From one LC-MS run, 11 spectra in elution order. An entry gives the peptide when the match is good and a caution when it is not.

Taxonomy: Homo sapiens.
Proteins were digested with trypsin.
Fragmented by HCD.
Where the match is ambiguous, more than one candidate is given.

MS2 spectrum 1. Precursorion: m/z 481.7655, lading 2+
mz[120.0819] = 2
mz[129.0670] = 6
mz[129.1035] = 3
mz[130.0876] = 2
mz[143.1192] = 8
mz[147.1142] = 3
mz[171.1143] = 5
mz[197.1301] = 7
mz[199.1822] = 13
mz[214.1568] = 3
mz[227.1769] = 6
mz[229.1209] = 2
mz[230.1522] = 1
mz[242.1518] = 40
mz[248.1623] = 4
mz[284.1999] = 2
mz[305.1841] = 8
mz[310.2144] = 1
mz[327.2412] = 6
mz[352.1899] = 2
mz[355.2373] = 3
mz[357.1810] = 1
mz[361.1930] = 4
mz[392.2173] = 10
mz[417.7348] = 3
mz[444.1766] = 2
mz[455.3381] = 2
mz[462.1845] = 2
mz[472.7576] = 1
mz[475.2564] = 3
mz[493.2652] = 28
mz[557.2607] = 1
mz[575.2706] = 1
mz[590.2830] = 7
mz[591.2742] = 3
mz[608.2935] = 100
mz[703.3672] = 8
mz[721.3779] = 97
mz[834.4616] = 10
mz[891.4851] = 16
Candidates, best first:
1. AGLLN(deam)TSGTK	confident, 99%
Chemical formula: C40H71N11O16
Assigned peaks:
* 129.0670 = b2
* 129.1035 = y1-H2O
* 130.0876 = y1-NH3
* 143.1192 = GL-CO internal
* 147.1142 = y1
* 171.1143 = GL internal
* 199.1822 = LL-CO internal
* 214.1568 = a3
* 227.1769 = LL internal
* 229.1209 = LN(deam) internal
* 230.1522 = y2-H2O
* 242.1518 = b3
* 248.1623 = y2
* 284.1999 = GLL internal
* 305.1841 = y3
* 327.2412 = a4
* 352.1899 = y7-H2O^2+
* 355.2373 = b4
* 361.1930 = y7^2+
* 392.2173 = y4
* 417.7348 = y8^2+
* 472.7576 = prec-H2O^2+
* 475.2564 = y5-H2O
* 493.2652 = y5
* 590.2830 = y6-H2O
* 608.2935 = y6
* 703.3672 = y7-H2O
* 721.3779 = y7
* 834.4616 = y8
* 891.4851 = y9

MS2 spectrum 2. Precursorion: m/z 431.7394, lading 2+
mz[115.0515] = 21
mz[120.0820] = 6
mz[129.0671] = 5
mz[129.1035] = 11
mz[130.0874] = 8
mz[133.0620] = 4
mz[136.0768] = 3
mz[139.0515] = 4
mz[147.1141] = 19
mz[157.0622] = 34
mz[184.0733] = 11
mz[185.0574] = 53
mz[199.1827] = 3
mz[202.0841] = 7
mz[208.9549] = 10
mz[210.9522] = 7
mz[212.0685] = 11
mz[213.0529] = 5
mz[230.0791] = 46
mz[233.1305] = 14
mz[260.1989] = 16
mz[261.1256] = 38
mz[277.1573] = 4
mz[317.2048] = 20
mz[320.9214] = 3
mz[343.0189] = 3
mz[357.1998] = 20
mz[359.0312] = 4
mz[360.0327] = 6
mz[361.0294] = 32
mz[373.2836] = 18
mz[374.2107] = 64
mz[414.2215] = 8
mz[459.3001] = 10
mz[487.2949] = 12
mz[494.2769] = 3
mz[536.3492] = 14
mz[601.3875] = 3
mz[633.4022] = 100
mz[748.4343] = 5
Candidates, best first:
1. NN(deam)PYLIK	leaning, 75%
2. N(deam)NPYLIK	doubtful, 20%
Assigned peaks (top candidate):
* 129.1035 = y1-H2O
* 130.0874 = y1-NH3
* 136.0768 = imm Y
* 147.1141 = y1
* 202.0841 = a2
* 212.0685 = b2-H2O
* 213.0529 = b2-NH3
* 230.0791 = b2
* 233.1305 = PY-CO internal
* 260.1989 = y2
* 261.1256 = PY internal
* 277.1573 = YL internal
* 317.2048 = y5^2+
* 373.2836 = y3
* 374.2107 = PYL internal
* 487.2949 = PYLI internal
* 536.3492 = y4
* 633.4022 = y5
* 748.4343 = y6

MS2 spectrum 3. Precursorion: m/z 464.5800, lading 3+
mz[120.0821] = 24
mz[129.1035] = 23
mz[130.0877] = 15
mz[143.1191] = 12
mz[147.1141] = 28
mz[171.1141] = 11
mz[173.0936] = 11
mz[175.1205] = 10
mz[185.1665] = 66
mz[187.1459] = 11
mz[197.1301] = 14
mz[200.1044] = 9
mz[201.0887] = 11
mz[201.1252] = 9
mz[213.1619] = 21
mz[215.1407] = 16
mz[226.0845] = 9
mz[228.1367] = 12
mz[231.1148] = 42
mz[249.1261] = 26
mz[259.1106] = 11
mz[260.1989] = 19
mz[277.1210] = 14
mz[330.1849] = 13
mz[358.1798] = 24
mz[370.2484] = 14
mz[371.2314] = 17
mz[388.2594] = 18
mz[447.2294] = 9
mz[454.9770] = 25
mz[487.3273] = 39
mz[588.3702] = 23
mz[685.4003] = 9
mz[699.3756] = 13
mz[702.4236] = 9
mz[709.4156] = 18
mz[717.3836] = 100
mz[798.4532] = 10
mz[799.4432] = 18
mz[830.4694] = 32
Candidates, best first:
1. EFVAQ(deam)NNTVQIK	leaning, 70%
2. EFVAQN(deam)NTVQIK	doubtful, 25%
Assigned peaks (top candidate):
* 120.0821 = imm F
* 129.1035 = y1-H2O
* 130.0877 = y1-NH3
* 147.1141 = y1
* 249.1261 = a2
* 259.1106 = b2-H2O
* 260.1989 = y2
* 277.1210 = b2
* 358.1798 = b3-H2O
* 370.2484 = y3-H2O
* 371.2314 = y3-NH3
* 388.2594 = y3
* 447.2294 = b4
* 487.3273 = y4
* 588.3702 = y5
* 685.4003 = y6-NH3
* 702.4236 = y6
* 798.4532 = y7-H2O
* 799.4432 = y7-NH3

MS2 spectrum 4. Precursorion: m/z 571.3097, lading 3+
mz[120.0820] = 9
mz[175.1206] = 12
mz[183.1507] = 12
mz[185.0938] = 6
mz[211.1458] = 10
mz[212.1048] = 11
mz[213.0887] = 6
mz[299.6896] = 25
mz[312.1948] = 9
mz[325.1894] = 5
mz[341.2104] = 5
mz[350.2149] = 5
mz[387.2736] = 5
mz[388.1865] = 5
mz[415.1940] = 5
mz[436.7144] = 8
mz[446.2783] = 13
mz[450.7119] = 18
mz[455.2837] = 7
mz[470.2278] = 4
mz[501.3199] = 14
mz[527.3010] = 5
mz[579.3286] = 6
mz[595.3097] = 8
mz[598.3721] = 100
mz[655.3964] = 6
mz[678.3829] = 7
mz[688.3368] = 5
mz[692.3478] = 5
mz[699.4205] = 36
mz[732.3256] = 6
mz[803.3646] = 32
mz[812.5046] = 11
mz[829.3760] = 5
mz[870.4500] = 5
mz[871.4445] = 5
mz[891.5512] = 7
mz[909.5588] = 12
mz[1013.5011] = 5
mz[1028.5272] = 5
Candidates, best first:
1. N(deam)PEKDFAPLTPNIVR	confident, 99%
Chemical formula: C77H122N20O24
Assigned peaks:
* 120.0820 = imm F
* 175.1206 = y1
* 183.1507 = PL-CO internal
* 185.0938 = a2
* 211.1458 = PL internal
* 212.1048 = PN internal
* 213.0887 = b2
* 299.6896 = y5^2+
* 312.1948 = PLT internal
* 325.1894 = PNI internal
* 341.2104 = y6-H2O^2+
* 350.2149 = y6^2+
* 387.2736 = y3
* 446.2783 = y8-H2O^2+
* 450.7119 = b8^2+
* 455.2837 = y8^2+
* 470.2278 = b4
* 501.3199 = y4
* 598.3721 = y5
* 688.3368 = PEKDFA internal
* 699.4205 = y6
* 732.3256 = b6
* 803.3646 = b7
* 812.5046 = y7
* 891.5512 = y8-H2O
* 909.5588 = y8
* 1013.5011 = b9

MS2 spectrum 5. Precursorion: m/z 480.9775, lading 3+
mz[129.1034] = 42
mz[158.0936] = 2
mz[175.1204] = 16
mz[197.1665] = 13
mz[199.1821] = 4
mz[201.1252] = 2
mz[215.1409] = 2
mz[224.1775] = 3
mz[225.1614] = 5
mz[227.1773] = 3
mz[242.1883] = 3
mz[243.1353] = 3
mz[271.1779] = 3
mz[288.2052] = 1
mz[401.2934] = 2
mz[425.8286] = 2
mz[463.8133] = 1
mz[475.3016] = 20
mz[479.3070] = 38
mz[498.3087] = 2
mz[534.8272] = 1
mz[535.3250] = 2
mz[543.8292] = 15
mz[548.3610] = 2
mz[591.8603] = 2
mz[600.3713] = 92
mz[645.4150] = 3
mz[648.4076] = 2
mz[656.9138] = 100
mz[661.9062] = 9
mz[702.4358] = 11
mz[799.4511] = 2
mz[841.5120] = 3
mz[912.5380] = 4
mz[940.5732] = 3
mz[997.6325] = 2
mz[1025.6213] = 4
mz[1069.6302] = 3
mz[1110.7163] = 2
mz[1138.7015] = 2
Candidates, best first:
1. KLLEVRGPFIIR	confident, 99%
Chemical formula: C68H117N19O15
Assigned peaks:
* 158.0936 = y1-NH3
* 175.1204 = y1
* 199.1821 = LL-CO internal
* 215.1409 = LE-CO internal
* 224.1775 = b2-H2O
* 225.1614 = b2-NH3
* 227.1773 = LL internal
* 242.1883 = b2
* 243.1353 = LE internal
* 271.1779 = y2-NH3
* 288.2052 = y2
* 401.2934 = y3
* 475.3016 = prec-NH3^3+
* 479.3070 = y8^2+
* 498.3087 = LEVR internal
* 534.8272 = y9-H2O^2+
* 535.3250 = y9-H2O^2+ M+1
* 543.8292 = y9^2+
* 548.3610 = y4
* 591.8603 = y10-NH3^2+
* 600.3713 = y10^2+
* 645.4150 = y5
* 656.9138 = y11^2+
* 702.4358 = y6
* 841.5120 = y7-NH3
* 940.5732 = y8-NH3
* 1069.6302 = y9-NH3

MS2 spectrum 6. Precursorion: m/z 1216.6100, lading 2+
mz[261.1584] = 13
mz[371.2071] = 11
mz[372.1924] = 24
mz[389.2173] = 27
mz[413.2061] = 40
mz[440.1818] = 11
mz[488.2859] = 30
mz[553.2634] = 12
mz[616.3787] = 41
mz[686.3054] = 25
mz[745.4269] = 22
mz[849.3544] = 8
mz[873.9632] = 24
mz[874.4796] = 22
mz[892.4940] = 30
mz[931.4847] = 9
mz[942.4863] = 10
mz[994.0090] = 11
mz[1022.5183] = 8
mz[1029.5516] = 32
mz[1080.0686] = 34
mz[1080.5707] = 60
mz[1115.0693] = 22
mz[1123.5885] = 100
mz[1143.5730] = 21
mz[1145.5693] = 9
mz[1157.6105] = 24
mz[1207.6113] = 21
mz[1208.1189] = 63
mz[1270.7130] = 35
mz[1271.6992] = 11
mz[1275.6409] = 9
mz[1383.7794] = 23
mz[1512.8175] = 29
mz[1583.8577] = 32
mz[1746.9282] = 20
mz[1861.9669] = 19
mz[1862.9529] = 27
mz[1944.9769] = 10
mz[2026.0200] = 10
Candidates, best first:
1. ADSPSIDYAELLQHFEKVQNK	fairly confident, 90%
Chemical formula: C108H166N28O36
Assigned peaks:
* 261.1584 = y2
* 371.2071 = y3-H2O
* 372.1924 = y3-NH3
* 389.2173 = y3
* 413.2061 = PSID internal
* 440.1818 = b5-H2O
* 488.2859 = y4
* 553.2634 = b6-H2O
* 616.3787 = y5
* 686.3054 = b7
* 745.4269 = y6
* 849.3544 = b8
* 873.9632 = y14^2+
* 874.4796 = y7-H2O
* 892.4940 = y7
* 931.4847 = y15^2+
* 1022.5183 = b18^2+
* 1029.5516 = y8
* 1080.0686 = y18^2+
* 1080.5707 = y18^2+ M+1
* 1115.0693 = y19-NH3^2+
* 1123.5885 = y19^2+
* 1143.5730 = b20^2+
* 1157.6105 = y9
* 1207.6113 = prec-H2O^2+
* 1208.1189 = prec-NH3^2+
* 1270.7130 = y10
* 1275.6409 = b12
* 1383.7794 = y11
* 1512.8175 = y12
* 1583.8577 = y13
* 1746.9282 = y14
* 1861.9669 = y15
* 1944.9769 = b17
* 2026.0200 = b18-H2O

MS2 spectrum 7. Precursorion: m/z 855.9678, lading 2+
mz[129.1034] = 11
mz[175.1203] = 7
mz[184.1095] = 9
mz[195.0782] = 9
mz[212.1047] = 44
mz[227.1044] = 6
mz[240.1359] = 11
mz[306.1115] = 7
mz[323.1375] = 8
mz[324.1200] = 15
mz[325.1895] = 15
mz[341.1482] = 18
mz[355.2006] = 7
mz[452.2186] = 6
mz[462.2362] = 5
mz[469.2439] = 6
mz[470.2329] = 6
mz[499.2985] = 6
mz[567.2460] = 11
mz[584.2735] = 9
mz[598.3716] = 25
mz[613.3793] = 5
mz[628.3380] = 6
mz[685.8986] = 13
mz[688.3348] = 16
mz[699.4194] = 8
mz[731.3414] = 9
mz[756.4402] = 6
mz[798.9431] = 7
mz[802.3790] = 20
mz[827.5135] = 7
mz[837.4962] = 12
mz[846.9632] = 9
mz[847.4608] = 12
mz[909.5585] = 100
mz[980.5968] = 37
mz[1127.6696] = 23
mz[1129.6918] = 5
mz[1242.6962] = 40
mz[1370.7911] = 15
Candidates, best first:
1. NPEKDFAPLTPNIVR	confident, 99%
Chemical formula: C77H123N21O23
Assigned peaks:
* 175.1203 = y1
* 184.1095 = a2
* 195.0782 = b2-NH3
* 212.1047 = b2
* 227.1044 = PE internal
* 323.1375 = b3-H2O
* 324.1200 = b3-NH3
* 325.1895 = PNI internal
* 341.1482 = b3
* 355.2006 = PEK internal
* 452.2186 = b4-NH3
* 462.2362 = KDFA internal
* 469.2439 = b4
* 567.2460 = b5-NH3
* 584.2735 = b5
* 598.3716 = y5
* 685.8986 = y12^2+
* 688.3348 = PEKDFA internal
* 699.4194 = y6
* 731.3414 = b6
* 798.9431 = y14^2+
* 802.3790 = b7
* 846.9632 = prec-H2O^2+
* 847.4608 = prec-NH3^2+
* 909.5585 = y8
* 980.5968 = y9
* 1127.6696 = y10
* 1242.6962 = y11
* 1370.7911 = y12

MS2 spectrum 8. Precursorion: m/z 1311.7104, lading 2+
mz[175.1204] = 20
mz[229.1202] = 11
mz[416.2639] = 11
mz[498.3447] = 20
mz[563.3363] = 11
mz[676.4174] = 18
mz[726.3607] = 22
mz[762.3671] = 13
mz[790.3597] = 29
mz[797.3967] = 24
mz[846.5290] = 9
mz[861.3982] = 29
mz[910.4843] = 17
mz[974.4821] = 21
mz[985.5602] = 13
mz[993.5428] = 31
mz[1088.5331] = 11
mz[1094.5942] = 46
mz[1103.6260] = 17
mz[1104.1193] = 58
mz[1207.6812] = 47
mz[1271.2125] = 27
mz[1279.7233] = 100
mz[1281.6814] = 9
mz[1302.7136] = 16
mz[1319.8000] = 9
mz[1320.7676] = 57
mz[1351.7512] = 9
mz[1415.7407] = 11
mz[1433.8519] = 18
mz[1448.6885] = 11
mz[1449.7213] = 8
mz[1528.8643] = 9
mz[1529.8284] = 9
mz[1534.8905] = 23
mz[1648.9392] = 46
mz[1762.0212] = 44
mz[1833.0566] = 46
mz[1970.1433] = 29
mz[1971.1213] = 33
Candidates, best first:
1. FASTM(ox)VHALNTILLTSTELFQLR	confident, 99%
Chemical formula: C118H192N30O35S
Assigned peaks:
* 175.1204 = y1
* 416.2639 = y3
* 563.3363 = y4
* 676.4174 = y5
* 726.3607 = b7-CH4SO
* 762.3671 = a7
* 790.3597 = b7
* 797.3967 = b8-CH4SO
* 861.3982 = b8
* 910.4843 = b9-CH4SO
* 974.4821 = b9
* 985.5602 = y17^2+
* 993.5428 = y8
* 1088.5331 = b10
* 1094.5942 = y9
* 1207.6812 = y10
* 1302.7136 = prec-H2O^2+
* 1320.7676 = y11
* 1351.7512 = b13-CH4SO
* 1415.7407 = b13
* 1433.8519 = y12
* 1534.8905 = y13
* 1648.9392 = y14
* 1762.0212 = y15
* 1833.0566 = y16
* 1970.1433 = y17

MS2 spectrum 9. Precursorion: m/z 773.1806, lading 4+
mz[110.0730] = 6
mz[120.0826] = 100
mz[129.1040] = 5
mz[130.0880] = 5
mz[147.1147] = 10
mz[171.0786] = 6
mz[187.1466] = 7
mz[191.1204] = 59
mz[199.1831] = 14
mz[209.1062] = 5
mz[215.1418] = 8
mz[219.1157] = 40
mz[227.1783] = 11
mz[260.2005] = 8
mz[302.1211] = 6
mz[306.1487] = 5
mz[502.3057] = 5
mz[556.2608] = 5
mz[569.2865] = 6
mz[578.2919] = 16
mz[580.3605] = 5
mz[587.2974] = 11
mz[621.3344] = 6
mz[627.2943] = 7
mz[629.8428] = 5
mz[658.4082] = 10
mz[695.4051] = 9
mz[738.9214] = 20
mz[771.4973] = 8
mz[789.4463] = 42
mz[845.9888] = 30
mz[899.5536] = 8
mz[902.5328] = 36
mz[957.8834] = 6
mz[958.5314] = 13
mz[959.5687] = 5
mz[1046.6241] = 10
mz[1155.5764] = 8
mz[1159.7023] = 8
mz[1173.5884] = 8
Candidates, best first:
1. FASTMVHALNTILLTSTELFQLRNQLK	confident, 99%
Chemical formula: C139H229N37O40S
Assigned peaks:
* 110.0730 = imm H
* 120.0826 = imm F
* 129.1040 = y1-H2O
* 130.0880 = y1-NH3
* 147.1147 = y1
* 187.1466 = TI-CO internal
* 191.1204 = a2
* 199.1831 = IL-CO internal
* 209.1062 = HA internal
* 215.1418 = TI internal
* 219.1157 = b2
* 227.1783 = IL internal
* 260.2005 = y2
* 306.1487 = b3
* 502.3057 = y4
* 578.2919 = b11-H2O^2+
* 580.3605 = y9^2+
* 587.2974 = b11^2+
* 658.4082 = y5
* 695.4051 = y11^2+
* 738.9214 = y12^2+
* 771.4973 = y6
* 789.4463 = y13^2+
* 845.9888 = y14^2+
* 899.5536 = y7
* 902.5328 = y15^2+
* 957.8834 = y25^3+
* 1046.6241 = y8
* 1155.5764 = b11-H2O
* 1159.7023 = y9
* 1173.5884 = b11

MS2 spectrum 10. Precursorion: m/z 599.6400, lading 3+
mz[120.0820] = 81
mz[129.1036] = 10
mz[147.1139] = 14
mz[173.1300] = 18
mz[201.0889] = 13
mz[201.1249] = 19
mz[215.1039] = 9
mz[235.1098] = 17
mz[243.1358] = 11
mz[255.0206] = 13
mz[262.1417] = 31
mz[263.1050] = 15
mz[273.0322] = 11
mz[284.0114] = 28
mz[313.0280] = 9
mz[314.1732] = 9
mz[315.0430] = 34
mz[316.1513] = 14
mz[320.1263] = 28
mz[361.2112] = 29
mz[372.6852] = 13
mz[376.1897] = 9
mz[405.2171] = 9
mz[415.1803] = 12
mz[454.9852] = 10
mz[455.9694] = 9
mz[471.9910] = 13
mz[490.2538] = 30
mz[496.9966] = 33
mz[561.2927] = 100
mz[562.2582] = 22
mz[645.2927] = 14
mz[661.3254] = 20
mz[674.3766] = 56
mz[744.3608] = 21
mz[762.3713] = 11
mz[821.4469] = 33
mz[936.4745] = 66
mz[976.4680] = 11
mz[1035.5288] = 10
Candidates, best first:
1. FGDLEVTVDFLAEVDK	confident, 99%
Chemical formula: C82H125N17O28
Assigned peaks:
* 120.0820 = imm F
* 129.1036 = y1-H2O
* 147.1139 = y1
* 173.1300 = VT-CO internal
* 201.0889 = AE internal
* 201.1249 = VT internal
* 215.1039 = VD internal
* 235.1098 = DF-CO internal
* 243.1358 = LE internal
* 262.1417 = y2
* 263.1050 = DF internal
* 314.1732 = LAE internal
* 316.1513 = TVD internal
* 320.1263 = b3
* 361.2112 = y3
* 376.1897 = DFL internal
* 490.2538 = y4
* 561.2927 = y5
* 562.2582 = b5
* 661.3254 = b6
* 674.3766 = y6
* 744.3608 = b7-H2O
* 762.3713 = b7
* 821.4469 = y7
* 936.4745 = y8
* 976.4680 = b9

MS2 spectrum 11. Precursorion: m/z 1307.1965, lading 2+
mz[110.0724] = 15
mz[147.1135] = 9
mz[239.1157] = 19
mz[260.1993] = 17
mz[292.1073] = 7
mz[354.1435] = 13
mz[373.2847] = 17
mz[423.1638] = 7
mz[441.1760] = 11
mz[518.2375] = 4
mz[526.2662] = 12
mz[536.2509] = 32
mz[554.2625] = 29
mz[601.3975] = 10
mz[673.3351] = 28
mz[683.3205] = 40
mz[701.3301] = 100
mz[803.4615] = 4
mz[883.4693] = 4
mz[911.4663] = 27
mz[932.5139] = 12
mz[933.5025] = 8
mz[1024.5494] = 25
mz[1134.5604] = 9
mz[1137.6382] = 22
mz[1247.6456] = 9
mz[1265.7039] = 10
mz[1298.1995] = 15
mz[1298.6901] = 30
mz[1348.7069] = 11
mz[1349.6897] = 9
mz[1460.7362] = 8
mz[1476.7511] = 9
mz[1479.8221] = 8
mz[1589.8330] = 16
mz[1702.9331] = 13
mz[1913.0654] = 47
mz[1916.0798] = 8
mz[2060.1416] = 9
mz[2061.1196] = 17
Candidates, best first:
1. HTDSLFPILLQTLSDESDEVILK	confident, 99%
Chemical formula: C117H189N27O40
Assigned peaks:
* 110.0724 = imm H
* 147.1135 = y1
* 239.1157 = b2
* 260.1993 = y2
* 354.1435 = b3
* 373.2847 = y3
* 423.1638 = b4-H2O
* 441.1760 = b4
* 526.2662 = a5
* 536.2509 = b5-H2O
* 554.2625 = b5
* 601.3975 = y5
* 673.3351 = a6
* 683.3205 = b6-H2O
* 701.3301 = b6
* 803.4615 = y7
* 883.4693 = a8
* 911.4663 = b8
* 932.5139 = y8
* 1024.5494 = b9
* 1134.5604 = y10
* 1137.6382 = b10
* 1247.6456 = y11
* 1265.7039 = b11
* 1298.1995 = prec-H2O^2+
* 1298.6901 = prec-NH3^2+
* 1348.7069 = y12
* 1476.7511 = y13
* 1479.8221 = b13
* 1589.8330 = y14
* 1702.9331 = y15
* 1913.0654 = y17
* 2060.1416 = y18